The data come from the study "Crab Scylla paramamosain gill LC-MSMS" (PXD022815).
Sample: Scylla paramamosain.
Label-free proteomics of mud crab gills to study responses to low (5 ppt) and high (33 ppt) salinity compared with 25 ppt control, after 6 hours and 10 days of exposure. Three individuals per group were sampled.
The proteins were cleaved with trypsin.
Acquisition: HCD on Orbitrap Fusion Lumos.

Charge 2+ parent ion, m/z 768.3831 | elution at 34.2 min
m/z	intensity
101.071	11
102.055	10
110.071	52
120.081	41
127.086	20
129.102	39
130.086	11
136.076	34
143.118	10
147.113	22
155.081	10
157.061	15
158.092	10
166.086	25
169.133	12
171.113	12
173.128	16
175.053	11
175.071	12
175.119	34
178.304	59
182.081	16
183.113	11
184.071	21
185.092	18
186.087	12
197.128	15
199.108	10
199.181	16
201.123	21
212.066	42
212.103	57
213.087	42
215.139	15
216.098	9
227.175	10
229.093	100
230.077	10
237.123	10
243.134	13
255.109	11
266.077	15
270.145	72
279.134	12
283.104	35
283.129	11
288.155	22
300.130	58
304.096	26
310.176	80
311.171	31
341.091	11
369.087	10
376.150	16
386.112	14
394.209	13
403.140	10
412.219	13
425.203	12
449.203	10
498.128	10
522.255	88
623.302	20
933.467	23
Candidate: SSLLSDPNVTPDYK (0.99)
Molecular formula: C67H106N16O25; Theoretical neutral mass: 1534.7515 Da; Precursor error: +0.1 ppm; Share of listed intensity explained: 33%; Protein: NADH dehydrogenase [ubiquinone] 1 beta subcomplex subunit 7 (O3P69_019511, A0AAW0SY00); Order not fixed by the main ion series: L4-D6, P7-V9
Fragment annotation:
mz,ion
147.113,y(1)
310.176,y(2)
425.203,y(3)
522.255,y(4)
623.302,y(5)
933.467,y(8)
175.071,b(2)
288.155,b(3)
129.102,y(1)-H2O
130.086,y(1)-NH3
157.061,b(2)-H2O
270.145,b(3)-H2O
311.171,int PNV
376.150,int PDY
412.219,int PNVT
136.076,imm. Y